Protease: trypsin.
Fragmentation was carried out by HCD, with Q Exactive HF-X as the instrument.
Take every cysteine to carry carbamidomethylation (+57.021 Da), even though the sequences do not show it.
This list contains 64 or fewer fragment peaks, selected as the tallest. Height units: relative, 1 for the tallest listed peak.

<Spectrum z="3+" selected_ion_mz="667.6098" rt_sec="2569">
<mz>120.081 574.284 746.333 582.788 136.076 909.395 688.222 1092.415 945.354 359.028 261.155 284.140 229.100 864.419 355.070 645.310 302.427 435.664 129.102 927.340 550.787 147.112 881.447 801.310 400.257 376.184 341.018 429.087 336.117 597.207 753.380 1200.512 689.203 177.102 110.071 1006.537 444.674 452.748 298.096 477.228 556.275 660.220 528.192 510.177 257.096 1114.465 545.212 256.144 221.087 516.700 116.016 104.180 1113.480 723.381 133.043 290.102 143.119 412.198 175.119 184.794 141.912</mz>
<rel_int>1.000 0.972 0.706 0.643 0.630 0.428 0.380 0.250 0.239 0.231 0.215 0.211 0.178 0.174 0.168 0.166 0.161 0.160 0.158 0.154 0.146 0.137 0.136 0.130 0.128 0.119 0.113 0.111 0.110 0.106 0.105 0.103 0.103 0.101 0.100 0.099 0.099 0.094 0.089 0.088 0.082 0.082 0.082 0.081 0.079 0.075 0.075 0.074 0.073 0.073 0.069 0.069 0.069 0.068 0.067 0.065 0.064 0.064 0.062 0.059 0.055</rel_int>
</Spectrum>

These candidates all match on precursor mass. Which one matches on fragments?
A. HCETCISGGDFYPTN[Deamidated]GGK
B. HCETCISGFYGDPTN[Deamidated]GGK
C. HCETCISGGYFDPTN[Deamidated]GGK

It's B: HCETCISGFYGDPTN[Deamidated]GGK. Looking at matched b and y ions, we get 13 for A, 16 for B and 13 for C.

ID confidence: 0.99
Peaks accounted for: 120.08 [Imm-F] | 574.28 [y6] | 746.33 [y8] | 136.08 [Imm-Y] | 909.40 [y9] | 688.22 [b5] | 1092.42 [b9] | 945.35 [b8] | 261.16 [y3] | 435.66 [b7-H2O²⁺] | 129.10 [y1-H2O] | 927.34 [b8-H2O] | 147.11 [y1] | 801.31 [b6] | 376.18 [y4] | 336.12 [int YGD] | 1200.51 [y12] | 110.07 [Imm-H] | 444.67 [b7²⁺] | 298.10 [b2] | 477.23 [y5] | 556.28 [y6-H2O] | 660.22 [a5] | 528.19 [b4] | 510.18 [b4-H2O] | 1113.48 [y11] | 133.04 [Imm-C(cam)]